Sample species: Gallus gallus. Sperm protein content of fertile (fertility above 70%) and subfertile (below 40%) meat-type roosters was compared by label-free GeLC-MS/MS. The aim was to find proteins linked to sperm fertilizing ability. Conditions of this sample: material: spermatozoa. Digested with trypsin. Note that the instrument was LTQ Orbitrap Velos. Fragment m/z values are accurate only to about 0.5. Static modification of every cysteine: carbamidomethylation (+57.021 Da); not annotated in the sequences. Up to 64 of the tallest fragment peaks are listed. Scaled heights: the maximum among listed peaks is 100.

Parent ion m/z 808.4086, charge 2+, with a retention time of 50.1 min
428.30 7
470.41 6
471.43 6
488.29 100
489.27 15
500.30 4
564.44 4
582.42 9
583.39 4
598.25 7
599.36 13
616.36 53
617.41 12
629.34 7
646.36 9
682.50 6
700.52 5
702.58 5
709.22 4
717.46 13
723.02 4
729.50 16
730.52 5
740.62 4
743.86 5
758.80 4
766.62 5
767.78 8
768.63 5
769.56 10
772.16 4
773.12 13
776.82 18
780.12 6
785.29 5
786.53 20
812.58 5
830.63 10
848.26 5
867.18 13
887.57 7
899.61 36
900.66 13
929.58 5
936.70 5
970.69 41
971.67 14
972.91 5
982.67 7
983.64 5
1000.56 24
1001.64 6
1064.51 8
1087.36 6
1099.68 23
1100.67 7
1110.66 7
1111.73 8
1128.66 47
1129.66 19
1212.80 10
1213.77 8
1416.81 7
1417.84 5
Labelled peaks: 488.29: y4, 616.36: y5 +Q, 729.50: y6 +L, 786.53: y7 +G, 899.61: y8 +L, 970.69: y9 +A, 1099.68: y10 +E, 1212.80: y11 +L, 1416.81: y13 +GM[Oxidation], 773.12: y14²⁺ +Q, 646.36: b6, 717.46: b7 +A, 830.63: b8 +L, 887.57: b9 +G, 1000.56: b10 +L, 1128.66: b11 +Q, 470.41: y4-H2O, 599.36: y5-NH3, 769.56: y7-NH3, 500.30: b5-NH3, 629.34: b6-NH3, 812.58: b8-H2O, 982.67: b10-H2O, 1110.66: b11-H2O, 1111.73: b11-NH3, 489.27: y4 isotope, 617.41: y5 isotope, 730.52: y6 isotope, 900.66: y8 isotope, 971.67: y9 isotope, 1001.64: b10 isotope, 1129.66: b11 isotope, 1213.77: y11 isotope, 1417.84: y13 isotope
Potential peptides:
1) AQGM[Oxidation]LEALGLQPSER (99%)
Precursor error: -0.6 ppm; Explained intensity: 76%; Bond coverage: 10 of 14; Protein's organism: Gallus gallus; Residues whose order the peaks leave open: G3-M4, P12-R15